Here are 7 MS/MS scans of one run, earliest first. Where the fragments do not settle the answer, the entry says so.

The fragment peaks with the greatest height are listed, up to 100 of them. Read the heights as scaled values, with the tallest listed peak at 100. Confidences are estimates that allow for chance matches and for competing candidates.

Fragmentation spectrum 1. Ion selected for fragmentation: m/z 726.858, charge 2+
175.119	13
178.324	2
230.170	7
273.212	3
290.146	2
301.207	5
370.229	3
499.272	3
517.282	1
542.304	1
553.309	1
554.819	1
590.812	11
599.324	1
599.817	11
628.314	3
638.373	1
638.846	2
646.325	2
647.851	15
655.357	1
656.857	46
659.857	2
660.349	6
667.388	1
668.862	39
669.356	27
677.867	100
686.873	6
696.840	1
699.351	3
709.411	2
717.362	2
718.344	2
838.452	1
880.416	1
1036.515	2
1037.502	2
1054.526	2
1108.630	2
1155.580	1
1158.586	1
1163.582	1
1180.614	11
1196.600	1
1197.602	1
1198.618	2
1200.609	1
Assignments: 175.12 y1 +R | 290.15 y2 +D | 301.21 b1 +[+229.1629]-A | 1163.58 b8 | 542.30 y4-NH3 | 638.37 y5-H2O | 709.41 y6-H2O | 838.45 y7-H2O | 1054.53 y9-H3PO4 | 370.23 b2-H3PO4 | 499.27 b3-H3PO4 | 628.31 b4-H3PO4 | 699.35 b5-H3PO4 | 1180.61 b9-H3PO4 | 590.81 b9-H3PO4++ | 273.21 a1 | 677.87 prec-H3PO4++ | 718.34 prec-NH3++ | 230.17 tag ion
Sequence: [+229.1629]-AS[+79.9663]EEAPLRDR
Estimated confidence: firm, 99%
Could also be: none close
Elemental formula: C54[13C]4H99N17[15N]O23P | Cleavages seen: 3 of 9 | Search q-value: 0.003 | Protein: Sarcalumenin (Srl, Q7TQ48) | Taxon: Mus musculus | Termini: one end was not made by the enzyme | Order not fixed by the main ion series: S2-R8

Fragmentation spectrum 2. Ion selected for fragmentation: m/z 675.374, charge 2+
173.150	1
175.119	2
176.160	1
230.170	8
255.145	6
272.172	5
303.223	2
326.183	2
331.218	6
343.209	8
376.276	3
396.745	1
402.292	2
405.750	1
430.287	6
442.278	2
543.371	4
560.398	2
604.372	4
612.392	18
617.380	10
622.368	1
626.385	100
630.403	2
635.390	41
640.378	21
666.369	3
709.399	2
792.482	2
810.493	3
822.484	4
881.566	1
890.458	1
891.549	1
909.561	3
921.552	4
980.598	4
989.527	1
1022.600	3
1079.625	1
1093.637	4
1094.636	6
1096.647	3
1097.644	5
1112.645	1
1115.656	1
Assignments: 175.12 y1 +R | 272.17 y2 +P | 343.21 y3 +A | 442.28 y4 +V | 640.38 y6 +PT | 331.22 b1 +[+229.1629]-T | 430.29 b2 +V | 543.37 b3 +I | 255.15 y2-NH3 | 326.18 y3-NH3 | 622.37 y6-H2O | 709.40 y7-H3PO4 | 822.48 y8-H3PO4 | 921.55 y9-H3PO4 | 612.39 b4-H3PO4 | 810.49 b6-H3PO4 | 890.46 b6-H2O | 909.56 b7-H3PO4 | 989.53 b7-H2O | 980.60 b8-H3PO4 | 303.22 a1 | 402.29 a2 | 626.39 prec-H3PO4++ | 666.37 prec-H2O++ | 230.17 tag ion
Sequence: [+229.1629]-TVIS[+79.9663]PTVAPR
Estimated confidence: firm, 99%
Could also be: none close
Elemental formula: C54[13C]4H102N14[15N]O19P | Cleavages seen: 8 of 9 | Protein: Calpain-3 (Capn3, Q64691) | Taxon: Mus musculus | Termini: one end was not made by the enzyme | Order not fixed by the main ion series: P5-T6

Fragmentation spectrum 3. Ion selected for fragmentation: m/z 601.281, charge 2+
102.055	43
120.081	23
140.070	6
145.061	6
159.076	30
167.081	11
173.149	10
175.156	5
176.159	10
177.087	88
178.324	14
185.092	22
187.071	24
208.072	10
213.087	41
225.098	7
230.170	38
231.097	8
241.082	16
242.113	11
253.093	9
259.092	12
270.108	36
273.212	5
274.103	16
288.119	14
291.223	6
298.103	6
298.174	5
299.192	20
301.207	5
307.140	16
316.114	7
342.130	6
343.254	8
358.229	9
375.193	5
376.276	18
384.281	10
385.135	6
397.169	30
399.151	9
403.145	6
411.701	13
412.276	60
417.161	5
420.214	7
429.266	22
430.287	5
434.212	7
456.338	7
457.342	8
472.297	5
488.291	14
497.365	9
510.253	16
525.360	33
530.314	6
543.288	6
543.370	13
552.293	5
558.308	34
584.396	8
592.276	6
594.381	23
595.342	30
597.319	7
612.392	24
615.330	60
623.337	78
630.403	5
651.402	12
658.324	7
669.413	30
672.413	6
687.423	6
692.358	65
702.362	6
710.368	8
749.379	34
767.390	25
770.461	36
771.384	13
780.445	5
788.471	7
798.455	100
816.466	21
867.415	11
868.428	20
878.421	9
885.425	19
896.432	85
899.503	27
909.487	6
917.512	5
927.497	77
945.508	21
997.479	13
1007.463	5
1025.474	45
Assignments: 177.09 y2 +TG | 397.17 b1 +[+229.1629]-S[+79.9663] | 510.25 b2 +L | 623.34 b3 +L | 710.37 b4 +S | 767.39 b5 +G | 896.43 b6 +E | 1025.47 b7 +E | 159.08 y2-H2O | 288.12 y3-H2O | 417.16 y4-H2O | 412.28 b2-H3PO4 | 525.36 b3-H3PO4 | 612.39 b4-H3PO4 | 692.36 b4-H2O | 669.41 b5-H3PO4 | 749.38 b5-H2O | 798.46 b6-H3PO4 | 878.42 b6-H2O | 927.50 b7-H3PO4 | 1007.46 b7-H2O | 595.34 a3 | 997.48 a7 | 552.29 prec-H3PO4++ | 592.28 prec-H2O++ | 145.06 int SG | 187.07 int GE | 213.09 int ET-H2O | 231.10 int ET | 241.08 int EE-H2O | 259.09 int EE | 274.10 int SGE | 298.10 int GEE-H2O | 316.11 int GEE | 403.15 int SGEE | 102.06 imm(E) | 230.17 tag ion
Sequence: [+229.1629]-S[+79.9663]LLSGEETG
Estimated confidence: firm, 99%
Could also be: none close
Elemental formula: C44[13C]4H82N10[15N]O22P | Cleavages seen: 7 of 8 | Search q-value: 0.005 | Protein: Myomesin-1 (Myom1, Q62234) | Taxon: Mus musculus | Termini: one end was not made by the enzyme | Order not fixed by the main ion series: T8-G9

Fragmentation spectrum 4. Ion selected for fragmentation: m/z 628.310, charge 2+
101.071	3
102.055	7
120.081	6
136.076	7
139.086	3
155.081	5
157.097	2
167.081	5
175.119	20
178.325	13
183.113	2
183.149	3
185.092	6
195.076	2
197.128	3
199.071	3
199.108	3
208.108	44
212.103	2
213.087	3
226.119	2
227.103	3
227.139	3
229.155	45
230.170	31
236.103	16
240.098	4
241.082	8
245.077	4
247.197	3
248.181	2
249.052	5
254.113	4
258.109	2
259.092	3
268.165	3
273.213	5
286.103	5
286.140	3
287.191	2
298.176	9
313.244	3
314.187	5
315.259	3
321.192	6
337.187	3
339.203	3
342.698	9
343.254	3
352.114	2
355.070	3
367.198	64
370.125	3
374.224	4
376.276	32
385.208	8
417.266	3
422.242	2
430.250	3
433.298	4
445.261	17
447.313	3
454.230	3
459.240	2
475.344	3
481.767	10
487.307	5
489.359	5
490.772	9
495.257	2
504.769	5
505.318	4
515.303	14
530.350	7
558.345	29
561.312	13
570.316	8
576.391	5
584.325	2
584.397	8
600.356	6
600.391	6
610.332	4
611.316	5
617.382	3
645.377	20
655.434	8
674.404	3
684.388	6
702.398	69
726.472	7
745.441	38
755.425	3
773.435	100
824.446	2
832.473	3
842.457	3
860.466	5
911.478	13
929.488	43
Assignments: 229.16 y2 +PL | 287.19 b1 +[+229.1629]-G | 374.22 b2 +S | 445.26 b3 +A | 558.35 b4 +L | 645.38 b5 +S | 702.40 b6 +G | 773.44 b7 +A | 860.47 b8 +S | 298.18 y3-H3PO4 | 385.21 y4-H3PO4 | 684.39 b6-H2O | 755.43 b7-H2O | 842.46 b8-H2O | 929.49 b9-H3PO4 | 417.27 a3 | 530.35 a4 | 617.38 a5 | 674.40 a6 | 745.44 a7 | 832.47 a8 | 230.17 tag ion
Sequence: [+229.1629]-GSALSGASS[+79.9663]PL
Estimated confidence: firm, 99%
Could also be: none close
Elemental formula: C47[13C]4H88N12[15N]O21P | Cleavages seen: 9 of 10 | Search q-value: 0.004 | Protein: Nascent polypeptide-associated complex subunit alpha, muscle-specific form (Naca, P70670) | Taxon: Mus musculus | Termini: one end was not made by the enzyme | Order not fixed by the main ion series: P10-L11

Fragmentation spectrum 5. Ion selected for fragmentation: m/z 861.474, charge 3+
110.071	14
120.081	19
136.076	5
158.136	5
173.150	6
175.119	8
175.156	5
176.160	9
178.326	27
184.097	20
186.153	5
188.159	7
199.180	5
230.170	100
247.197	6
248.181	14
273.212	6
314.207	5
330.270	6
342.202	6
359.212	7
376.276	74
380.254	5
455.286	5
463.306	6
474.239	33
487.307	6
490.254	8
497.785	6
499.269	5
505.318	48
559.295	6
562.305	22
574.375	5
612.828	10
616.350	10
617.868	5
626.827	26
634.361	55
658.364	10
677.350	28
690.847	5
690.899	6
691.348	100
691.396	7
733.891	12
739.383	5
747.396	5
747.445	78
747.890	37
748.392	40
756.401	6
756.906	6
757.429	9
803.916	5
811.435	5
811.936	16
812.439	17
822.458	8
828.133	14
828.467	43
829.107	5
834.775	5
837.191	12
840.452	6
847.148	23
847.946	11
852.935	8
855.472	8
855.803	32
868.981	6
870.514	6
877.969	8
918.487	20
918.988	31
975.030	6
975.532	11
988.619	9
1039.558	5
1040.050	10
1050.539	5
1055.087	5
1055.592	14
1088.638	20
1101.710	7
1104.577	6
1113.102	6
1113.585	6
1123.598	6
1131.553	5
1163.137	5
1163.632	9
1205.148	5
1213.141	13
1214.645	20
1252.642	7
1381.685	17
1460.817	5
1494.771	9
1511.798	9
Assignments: 376.28 y1 +K[+229.1629] | 505.32 y2 +E | 634.36 y3 +E | 747.45 y4 +L | 1088.64 y6 +K[+100.0160]L | 1055.09 y12++ | 359.21 b1 +[+229.1629]-E | 474.24 b2 +D | 497.79 b4++ +K[+229.1629]Y | 1123.60 b5 +E | 562.31 b5++ | 1252.64 b6 +E | 626.83 b6++ | 1381.69 b7 +E | 691.35 b7++ | 1494.77 b8 +I | 747.89 b8++ | 918.49 b10++ +K[+100.0160]L | 975.03 b11++ +L | 1039.56 b12++ +E | 487.31 y2-H2O | 616.35 y3-H2O | 739.38 b8-NH3++ | 852.94 b9-H2O++ | 855.47 prec-H2O+++ | 855.80 prec-NH3+++ | 314.21 int IK[+100.0160]-CO | 342.20 int IK[+100.0160] | 455.29 int IK[+100.0160]L | 136.08 imm(Y) | 230.17 tag ion | 748.39 b8++ iso1 | 918.99 b10++ iso1 | 975.53 b11++ iso1
Sequence: [+229.1629]-EDK[+229.1629]YEEEIK[+100.0160]LLEEK[+229.1629]
Estimated confidence: tentative, 60%
Could also be: none close

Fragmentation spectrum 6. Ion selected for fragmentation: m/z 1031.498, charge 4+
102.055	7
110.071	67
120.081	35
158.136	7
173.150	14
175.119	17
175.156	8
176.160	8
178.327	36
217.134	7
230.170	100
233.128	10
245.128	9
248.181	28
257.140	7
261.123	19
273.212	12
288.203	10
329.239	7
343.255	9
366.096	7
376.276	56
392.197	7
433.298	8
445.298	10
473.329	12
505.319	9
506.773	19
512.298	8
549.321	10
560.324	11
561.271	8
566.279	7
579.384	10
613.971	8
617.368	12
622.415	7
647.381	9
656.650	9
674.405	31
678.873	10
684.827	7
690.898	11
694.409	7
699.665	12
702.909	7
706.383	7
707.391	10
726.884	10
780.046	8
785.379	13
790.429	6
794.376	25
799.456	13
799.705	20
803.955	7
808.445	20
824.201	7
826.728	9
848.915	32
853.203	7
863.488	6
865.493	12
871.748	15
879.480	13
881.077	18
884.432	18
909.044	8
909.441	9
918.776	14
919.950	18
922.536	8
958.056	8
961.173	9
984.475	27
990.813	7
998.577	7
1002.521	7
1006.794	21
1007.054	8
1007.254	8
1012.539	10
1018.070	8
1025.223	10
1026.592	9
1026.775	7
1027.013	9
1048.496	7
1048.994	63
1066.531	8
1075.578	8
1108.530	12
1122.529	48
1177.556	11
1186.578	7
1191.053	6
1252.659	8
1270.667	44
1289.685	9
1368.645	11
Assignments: 376.28 y1 +K[+229.1629] | 1368.65 y9 | 684.83 y9++ | 561.27 b3 +[+229.1629]-DSE | 1289.69 b7 | 726.88 b8++ +Y | 848.92 b10++ +ED | 566.28 b10+++ | 884.43 b11++ +A | 919.95 b12++ +A | 984.48 b13++ +E | 656.65 b13+++ | 1048.99 b14++ +E | 699.67 b14+++ | 1122.53 b15++ +F | 1191.05 b16++ +H | 794.38 b16+++ | 826.73 b17+++ +P | 881.08 b18+++ +Y | 918.78 b19+++ +I | 445.30 y2-H3PO4 | 560.32 y3-H3PO4 | 707.39 y4-H3PO4 | 808.45 y5-H3PO4 | 879.48 y6-H3PO4 | 1270.67 y9-H3PO4 | 217.13 int PF-CO | 233.13 int PY-CO | 245.13 int PF | 261.12 int PY | 392.20 int PFF | 102.06 imm(E) | 110.07 imm(H) | 120.08 imm(F) | 230.17 tag ion
Sequence: [+229.1629]-DSEHYK[+229.1629]AYEDAAEEFHPYIPFFATFDS[+79.9663]K[+229.1629] at M+1
Estimated confidence: good, 95%
Could also be: none close
Elemental formula: C181[13C]12H269N37[15N]3O58P | Cleavages seen: 14 of 27 | Protein: Calsequestrin-1 (Casq1, O09165) | Taxon: Mus musculus | Order not fixed by the main ion series: D1-E3, H4-A7, E9-D10, P20-S27

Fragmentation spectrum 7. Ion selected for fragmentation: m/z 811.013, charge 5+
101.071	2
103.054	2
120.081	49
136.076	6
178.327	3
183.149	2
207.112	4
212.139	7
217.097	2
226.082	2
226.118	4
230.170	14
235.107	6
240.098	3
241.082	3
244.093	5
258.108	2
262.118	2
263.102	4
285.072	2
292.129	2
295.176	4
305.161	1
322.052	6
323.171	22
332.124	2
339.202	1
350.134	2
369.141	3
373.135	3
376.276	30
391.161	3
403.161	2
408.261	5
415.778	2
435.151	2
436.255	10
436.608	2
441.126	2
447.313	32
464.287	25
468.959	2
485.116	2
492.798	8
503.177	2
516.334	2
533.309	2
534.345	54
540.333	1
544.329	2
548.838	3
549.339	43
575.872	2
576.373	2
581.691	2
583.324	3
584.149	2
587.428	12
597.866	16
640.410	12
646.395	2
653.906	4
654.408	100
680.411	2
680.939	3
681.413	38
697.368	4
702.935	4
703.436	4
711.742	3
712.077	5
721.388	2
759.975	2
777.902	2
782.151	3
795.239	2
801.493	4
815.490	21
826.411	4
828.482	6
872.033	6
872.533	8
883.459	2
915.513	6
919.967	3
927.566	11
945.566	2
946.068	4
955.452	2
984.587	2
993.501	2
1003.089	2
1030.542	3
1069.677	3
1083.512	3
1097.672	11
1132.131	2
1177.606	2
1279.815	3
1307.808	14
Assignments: 376.28 y1 +K[+229.1629] | 447.31 y2 +A | 534.35 y3 +S | 681.41 y4 +F | 828.48 y5 +F | 915.51 y6 +S | 1030.54 y7 +D | 1177.61 y8 +F | 587.43 b1 +[+229.1629]-K[+229.1629] | 927.57 b4 +PQN[+0.9840] | 464.29 b4++ | 984.59 b5 +G | 492.80 b5++ | 1097.67 b6 +I | 549.34 b6++ | 597.87 b7++ +P | 1307.81 b8 +L | 654.41 b8++ | 702.94 b9++ +P | 815.49 b11++ +PQ | 872.03 b12++ +I | 945.57 b13++ +F | 516.33 y3-H2O | 540.33 b6-H2O++ | 1069.68 a6 | 1279.82 a8 | 207.11 int SF-CO | 217.10 int SF-H2O | 226.12 int PQ | 235.11 int SF | 240.10 int EQ-H2O | 244.09 int QN[+0.9840] | 258.11 int EQ | 262.12 int FN | 263.10 int DF | 292.13 int QY | 322.05 int C[+45.9877]GD | 323.17 int PPQ | 332.12 int FDS-H2O | 339.20 int PQI | 350.13 int FDS | 373.14 int NEE | 391.16 int FNE | 435.15 int GDFD | 436.26 int LPPQ | 441.13 int QYC[+45.9877] | 485.12 int YC[+45.9877]GD | 533.31 int PLPPQ | 583.32 int PPQIF | 646.40 int PLPPQI | 697.37 int PPQIFN | 101.07 imm(Q) | 120.08 imm(F) | 136.08 imm(Y) | 230.17 tag ion | 703.44 b9++ iso1 | 872.53 b12++ iso1 | 946.07 b13++ iso1
Sequence: [+229.1629]-K[+229.1629]PQN[+0.9840]GIPLPPQIFNEEQYC[+45.9877]GDFDSFFSAK[+229.1629]
Estimated confidence: good, 85%
Could also be: [+229.1629]-K[+229.1629]PQ[+0.9840]NGIPLPPQIFNEEQYC[+45.9877]GDFDSFFSAK[+229.1629] - speculative, 10%
Elemental formula: C177[13C]12H279N38[15N]3O53S2 | Cleavages seen: 18 of 28 | Protein: SH3 domain-binding glutamic acid-rich protein (Sh3bgr, Q9WUZ7) | Taxon: Mus musculus | Order not fixed by the main ion series: P2-N4, P10-Q11, N14-D21

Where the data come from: The sample was taken from Mus musculus. Recorded for this sample: strain: C57BL/6J; material: quadriceps muscle; extract: TiO2 phosphopeptide enrichment (acetyl-lysine flow-through); sex: male; mixed groups: young, aged, aged + Corylin, pooled reference. Peptides were produced with trypsin as the protease. Data acquired on Orbitrap Fusion Lumos.